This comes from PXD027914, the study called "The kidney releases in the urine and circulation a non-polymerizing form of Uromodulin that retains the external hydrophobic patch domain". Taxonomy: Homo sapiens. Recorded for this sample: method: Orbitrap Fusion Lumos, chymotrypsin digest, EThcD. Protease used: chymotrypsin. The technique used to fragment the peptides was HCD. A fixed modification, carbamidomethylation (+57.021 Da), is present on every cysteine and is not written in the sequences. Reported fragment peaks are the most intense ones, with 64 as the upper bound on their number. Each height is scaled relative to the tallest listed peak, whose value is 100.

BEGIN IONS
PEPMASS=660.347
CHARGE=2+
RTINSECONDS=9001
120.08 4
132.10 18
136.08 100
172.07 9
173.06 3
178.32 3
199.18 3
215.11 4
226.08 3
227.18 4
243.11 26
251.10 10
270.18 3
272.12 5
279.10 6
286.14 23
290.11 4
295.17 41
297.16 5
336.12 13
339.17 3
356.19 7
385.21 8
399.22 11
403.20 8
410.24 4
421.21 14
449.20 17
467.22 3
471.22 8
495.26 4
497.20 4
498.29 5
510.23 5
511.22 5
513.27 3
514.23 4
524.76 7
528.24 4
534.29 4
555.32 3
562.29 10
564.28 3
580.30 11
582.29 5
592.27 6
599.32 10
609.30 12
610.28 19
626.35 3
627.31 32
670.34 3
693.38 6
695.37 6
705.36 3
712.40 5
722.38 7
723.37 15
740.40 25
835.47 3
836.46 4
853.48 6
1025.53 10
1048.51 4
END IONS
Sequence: NGALDGVILGDYL
Estimated probability: 99%
Modified residues: none | Theoretical neutral mass: 1318.6769 Da | Intensity explained: 83% | Bonds covered: 10 of 12 | Protein: N-acetylmuramoyl-L-alanine amidase (PGLYRP2, Q96PD5) | Neutral mass: 1318.679 Da
Identified fragments:
136.08,immonium Y
295.17,y2+
627.31,b7+
243.11,b3+
740.40,b8+
286.14,int LDG
610.28,b7-NH3+
132.10,y1+
449.20,y4-H2O+
723.37,b8-NH3+
336.12,int GDY
609.30,b7-H2O+
399.22,int ILGD
580.30,y5+
1025.53,b11+
599.32,a7+
251.10,int DY-CO
562.29,y5-H2O+
172.07,b2+
385.21,int LDGV
471.22,b5+
356.19,b4+
722.38,b8-H2O+
853.48,b9+
693.38,y6+
279.10,int DY
510.23,b6-H2O+
511.22,b6-NH3+
712.40,a8+
272.12,int DGV
528.24,b6+
227.18,int IL
215.11,a3+
836.46,b9-NH3+
270.18,int GVI
199.18,int IL-CO
339.17,b4-NH3+
467.22,y4+
835.47,b9-H2O+
226.08,b3-NH3+
173.06,int DG